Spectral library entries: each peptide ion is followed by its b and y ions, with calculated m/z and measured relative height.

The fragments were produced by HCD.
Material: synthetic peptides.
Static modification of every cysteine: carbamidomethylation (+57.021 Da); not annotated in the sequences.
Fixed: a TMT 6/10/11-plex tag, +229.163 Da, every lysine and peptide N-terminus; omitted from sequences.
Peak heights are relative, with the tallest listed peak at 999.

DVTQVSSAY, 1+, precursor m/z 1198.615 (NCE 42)
182.081   10 "y1"
345.197   999 "b1"
444.266   370 "b2"
545.313   350 "b3"
673.372   290 "b4"
772.440   40 "b5"
859.472   20 "b6"

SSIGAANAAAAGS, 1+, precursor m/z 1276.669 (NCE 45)
317.202   609 "b1"
404.234   999 "b2"
517.318   350 "b3"
574.340   789 "b4"
645.377   410 "b5"
716.414   180 "b6"
830.457   200 "b7"
901.494   40 "b8"

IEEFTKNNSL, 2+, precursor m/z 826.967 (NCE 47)
132.102   10 "y1"
219.134   30 "y2"
343.254   919 "b1"
472.297   999 "b2"
601.339   929 "b3"
603.860   20 "b6^2"
748.408   320 "b4"
804.478   80 "y5"
849.456   130 "b5"
905.525   40 "y6"
1052.594   40 "y7"
1181.636   20 "y8"

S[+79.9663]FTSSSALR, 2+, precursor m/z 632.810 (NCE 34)
175.119   999 "y1"
288.203   100 "y2"
397.169   310 "b1"
446.272   180 "y4"
533.304   140 "y5"
620.336   220 "y6"
721.384   250 "y7"
732.317   70 "b4"
868.452   380 "y8"
1090.502   110 "b8"